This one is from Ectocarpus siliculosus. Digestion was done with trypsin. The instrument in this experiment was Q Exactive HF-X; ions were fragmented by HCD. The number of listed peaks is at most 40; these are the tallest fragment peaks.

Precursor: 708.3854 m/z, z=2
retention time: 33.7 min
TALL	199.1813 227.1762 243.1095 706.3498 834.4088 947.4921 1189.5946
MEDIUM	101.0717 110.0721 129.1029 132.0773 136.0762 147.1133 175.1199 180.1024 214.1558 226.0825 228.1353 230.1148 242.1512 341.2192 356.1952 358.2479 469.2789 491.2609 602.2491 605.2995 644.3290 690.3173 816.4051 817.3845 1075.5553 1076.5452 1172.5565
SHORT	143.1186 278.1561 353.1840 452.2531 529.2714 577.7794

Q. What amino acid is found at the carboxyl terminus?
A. Arginine, symbol R.

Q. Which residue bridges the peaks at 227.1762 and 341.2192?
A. The residue matching the gap of 114.0430 is asparagine (N), residue mass 114.0429.

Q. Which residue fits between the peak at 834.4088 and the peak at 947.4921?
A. That is a gap of 113.0833, so it matches leucine or isoleucine (L/I) (residue mass 113.0841).

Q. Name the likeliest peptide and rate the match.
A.
  IINQIQTNTNTR - near certain, 99%

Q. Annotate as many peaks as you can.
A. imm(Q) 101.0717 | y1 175.1199 | a2 199.1813 | int(QI-CO) 214.1558 | b2 227.1762 | int(IN) 228.1353 | int(QT) 230.1148 | int(QI) 242.1512 | int(NQ) 243.1095 | b3 341.2192 | int(INQ) 356.1952 | b4-NH3 452.2531 | b4 469.2789 | y4 491.2609 | y9-H2O^2 529.2714 | y5 605.2995 | y6 706.3498 | y7-H2O 816.4051 | y7-NH3 817.3845 | y7 834.4088 | y8 947.4921 | y9 1075.5553 | y10 1189.5946

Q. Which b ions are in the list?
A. b2, b3 and b4.

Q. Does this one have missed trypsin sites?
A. No missed sites.

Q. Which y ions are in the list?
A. y1, y4, y5, y6, y7, y8, y9 and y10.